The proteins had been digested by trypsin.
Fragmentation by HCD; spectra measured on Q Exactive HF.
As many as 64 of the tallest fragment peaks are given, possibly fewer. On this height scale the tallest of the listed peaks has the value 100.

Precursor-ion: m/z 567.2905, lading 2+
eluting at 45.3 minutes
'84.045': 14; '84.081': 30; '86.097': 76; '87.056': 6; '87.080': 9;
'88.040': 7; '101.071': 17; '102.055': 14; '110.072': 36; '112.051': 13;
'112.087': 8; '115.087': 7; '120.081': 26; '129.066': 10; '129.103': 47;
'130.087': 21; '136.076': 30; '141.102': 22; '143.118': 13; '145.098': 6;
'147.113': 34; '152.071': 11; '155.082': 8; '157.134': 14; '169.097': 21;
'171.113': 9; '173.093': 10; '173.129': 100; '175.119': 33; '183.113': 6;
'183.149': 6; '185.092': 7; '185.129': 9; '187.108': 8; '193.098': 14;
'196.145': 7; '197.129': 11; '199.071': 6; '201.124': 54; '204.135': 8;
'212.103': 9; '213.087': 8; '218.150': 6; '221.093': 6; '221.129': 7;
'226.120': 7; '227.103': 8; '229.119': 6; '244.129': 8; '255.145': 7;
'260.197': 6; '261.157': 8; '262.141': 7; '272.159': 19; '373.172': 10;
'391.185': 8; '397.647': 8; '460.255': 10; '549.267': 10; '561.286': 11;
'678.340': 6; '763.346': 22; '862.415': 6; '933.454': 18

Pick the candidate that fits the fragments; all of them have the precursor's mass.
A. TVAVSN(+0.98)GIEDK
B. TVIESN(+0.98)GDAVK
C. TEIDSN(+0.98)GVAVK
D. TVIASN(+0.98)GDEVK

Best fit: A
The b and y ions that match come to 9 for A, 3 for B, 1 for C and 3 for D.

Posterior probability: 0.98
Marked peaks: a2 173.13, imm L/I 86.10, b2 201.12, y1-H2O 129.10, y1 147.11, imm K-NH3 84.08, y7 763.35, y1-NH3 130.09, b3 272.16, y9 933.45, imm E 102.06, imm E-H2O 84.05, y5 561.29, y3-H2O 373.17, y2-H2O 244.13, y3 391.19, imm D 88.04, y2 262.14, b2-H2O 183.11, y8 862.42